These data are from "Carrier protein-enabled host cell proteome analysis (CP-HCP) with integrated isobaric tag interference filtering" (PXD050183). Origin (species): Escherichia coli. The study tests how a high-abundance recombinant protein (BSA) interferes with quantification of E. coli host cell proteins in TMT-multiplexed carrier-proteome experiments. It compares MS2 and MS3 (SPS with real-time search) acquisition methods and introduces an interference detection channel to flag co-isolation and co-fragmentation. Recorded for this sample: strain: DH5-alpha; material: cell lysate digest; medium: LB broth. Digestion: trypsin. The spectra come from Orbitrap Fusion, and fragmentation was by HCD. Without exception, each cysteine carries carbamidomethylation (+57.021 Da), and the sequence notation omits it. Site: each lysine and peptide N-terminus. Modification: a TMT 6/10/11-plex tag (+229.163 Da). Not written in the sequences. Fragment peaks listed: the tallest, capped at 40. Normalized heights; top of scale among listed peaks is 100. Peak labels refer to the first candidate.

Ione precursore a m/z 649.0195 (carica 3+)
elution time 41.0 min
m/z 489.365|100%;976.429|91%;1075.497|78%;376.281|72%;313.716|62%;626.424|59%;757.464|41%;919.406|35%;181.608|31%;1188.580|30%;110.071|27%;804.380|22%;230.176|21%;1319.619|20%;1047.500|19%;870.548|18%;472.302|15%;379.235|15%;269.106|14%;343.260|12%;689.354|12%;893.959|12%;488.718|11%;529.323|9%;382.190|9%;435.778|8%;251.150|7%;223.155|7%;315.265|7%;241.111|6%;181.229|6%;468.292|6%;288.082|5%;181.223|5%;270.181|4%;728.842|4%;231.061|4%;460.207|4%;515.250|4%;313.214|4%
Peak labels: 376.281 y1 | 489.365 y2 | 626.424 y3 | 313.716 y3++ | 757.464 y4 | 379.235 y4++ | 870.548 y5 | 435.778 y5++ | 343.260 b1 | 472.302 b2 | 529.323 b3 | 689.354 b4 | 804.380 b5 | 919.406 b6 | 976.429 b7 | 1075.497 b8 | 1188.580 b9 | 1319.619 b10 | 728.842 b11++ | 315.265 a1 | 1047.500 a8 | 223.155 HL-CO internal | 231.061 DD internal | 241.111 MH-CO internal | 251.150 HL internal | 269.106 MH internal | 270.181 GVI internal | 288.082 DDG internal | 382.190 IMH internal | 110.071 immonium H
ID: IEGCDDGVIMHLK
Estimated confidence: 0.99
Alternative assignments: none found
Elemental formula: C78[13C]8H143N19[15N]2O25S2
Calculated monoisotopic mass: 1944.0214 Da
Precursor error: +7.8 ppm
Intensity explained: 89%
Observed mass: 1944.037 Da